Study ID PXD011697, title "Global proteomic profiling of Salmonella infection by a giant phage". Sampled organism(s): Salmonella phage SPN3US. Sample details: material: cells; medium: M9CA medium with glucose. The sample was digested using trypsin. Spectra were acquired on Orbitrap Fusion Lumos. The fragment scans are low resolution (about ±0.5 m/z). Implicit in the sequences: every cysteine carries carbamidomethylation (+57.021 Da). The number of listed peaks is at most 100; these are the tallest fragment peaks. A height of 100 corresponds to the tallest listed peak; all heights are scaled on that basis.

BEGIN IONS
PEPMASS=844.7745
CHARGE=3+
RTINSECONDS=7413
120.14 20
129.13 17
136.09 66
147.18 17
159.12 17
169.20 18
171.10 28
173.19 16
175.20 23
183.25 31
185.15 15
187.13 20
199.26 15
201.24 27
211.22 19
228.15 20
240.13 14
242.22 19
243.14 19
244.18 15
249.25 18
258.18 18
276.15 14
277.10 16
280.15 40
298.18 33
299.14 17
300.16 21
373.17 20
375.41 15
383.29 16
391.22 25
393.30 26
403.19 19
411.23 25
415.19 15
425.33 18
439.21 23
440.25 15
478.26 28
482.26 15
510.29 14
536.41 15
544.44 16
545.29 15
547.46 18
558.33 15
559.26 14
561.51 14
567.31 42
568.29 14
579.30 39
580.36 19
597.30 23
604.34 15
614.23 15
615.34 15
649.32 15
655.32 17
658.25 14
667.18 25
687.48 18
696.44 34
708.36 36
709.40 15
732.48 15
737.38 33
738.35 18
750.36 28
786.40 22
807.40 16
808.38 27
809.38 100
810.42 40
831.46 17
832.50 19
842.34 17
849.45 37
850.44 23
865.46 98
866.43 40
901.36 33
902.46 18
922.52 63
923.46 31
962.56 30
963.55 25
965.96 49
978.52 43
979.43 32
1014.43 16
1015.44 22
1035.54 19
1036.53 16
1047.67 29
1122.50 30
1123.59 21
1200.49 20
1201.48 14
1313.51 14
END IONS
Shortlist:
1. AVAHVGNTVISGLN[Deamidated]GYIGAGIGAYEK (0.90)
Modifications: deamidation on N14
Calculated monoisotopic mass: 2531.3020 Da
Precursor error: -0.1 ppm
Intensity explained: 35%
Bonds covered: 17 of 25
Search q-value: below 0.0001
Protein match: Uncharacterized protein (SPN3US_0053, G5DEE6)
Neutral mass: 2531.302 Da
Order not fixed by the main ion series: A1-V2, H4-V5, G6-N7, S11-G15, G20-I21
Annotated peaks: {"147.18": "y1", "276.15": "y2", "439.21": "y3", "510.29": "y4", "567.31": "y5", "737.38": "y7", "808.38": "y8", "865.46": "y9", "978.52": "y10", "842.34": "y17(2+)", "171.10": "b2", "242.22": "b3", "478.26": "b5", "649.32": "b7", "750.36": "b8", "849.45": "b9", "425.33": "b9(2+)", "962.56": "b10", "696.44": "b15(2+)", "1047.67": "b23(2+)", "129.13": "y1-18", "258.18": "y2-18", "831.46": "b9-18", "687.48": "b15-18(2+)", "136.09": "imm Y", "568.29": "y5 isotope", "738.35": "y7 isotope", "850.44": "b9 isotope", "866.43": "y9 isotope", "979.43": "y10 isotope"}